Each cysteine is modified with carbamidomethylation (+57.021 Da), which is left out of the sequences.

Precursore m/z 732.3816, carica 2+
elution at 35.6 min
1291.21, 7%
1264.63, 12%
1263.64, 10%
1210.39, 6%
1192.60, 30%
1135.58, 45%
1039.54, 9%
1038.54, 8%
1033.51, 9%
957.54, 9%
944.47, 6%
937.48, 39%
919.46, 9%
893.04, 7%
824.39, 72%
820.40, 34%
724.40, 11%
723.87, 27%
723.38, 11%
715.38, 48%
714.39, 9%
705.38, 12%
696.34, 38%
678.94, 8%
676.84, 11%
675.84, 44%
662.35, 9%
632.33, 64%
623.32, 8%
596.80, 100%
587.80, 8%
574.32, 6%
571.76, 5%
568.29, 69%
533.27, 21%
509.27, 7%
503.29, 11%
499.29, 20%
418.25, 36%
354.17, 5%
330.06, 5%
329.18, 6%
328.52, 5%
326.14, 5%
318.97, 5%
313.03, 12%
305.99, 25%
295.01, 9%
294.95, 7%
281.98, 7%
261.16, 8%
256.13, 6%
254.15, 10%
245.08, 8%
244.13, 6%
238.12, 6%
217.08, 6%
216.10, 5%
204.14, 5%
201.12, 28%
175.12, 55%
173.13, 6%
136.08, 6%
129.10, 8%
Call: LSAGPTLQYDKDR
Certainty: confident, 99%
Modified residues: none; Elemental formula: C63H102N18O22; Theoretical neutral mass: 1462.7416 Da; Protein's organism: Homo sapiens; Neutral mass: 1462.749 Da; Stretches of unproven order: K11-D12
What each peak is: 175.12: y1, 418.25: y3, 533.27: y4, 696.34: y5, 824.39: y6, 937.48: y7, 1038.54: y8, 1135.58: y9, 568.29: y9²⁺, 1192.60: y10, 596.80: y10²⁺, 1263.64: y11, 632.33: y11²⁺, 675.84: y12²⁺, 201.12: b2, 329.18: b4, 919.46: y7-H2O, 587.80: y10-H2O²⁺, 623.32: y11-H2O²⁺, 254.15: b3-H2O, 509.27: b6-H2O, 173.13: a2, 723.38: precursor-H2O²⁺, 723.87: precursor-NH3²⁺, 216.10: SAG internal, 238.12: GPT-H2O internal, 244.13: DK internal, 256.13: GPT internal, 136.08: immonium Y, 1039.54: y8 M+1

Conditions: Taxon: Homo sapiens. For these spectra the fragmentation method was HCD.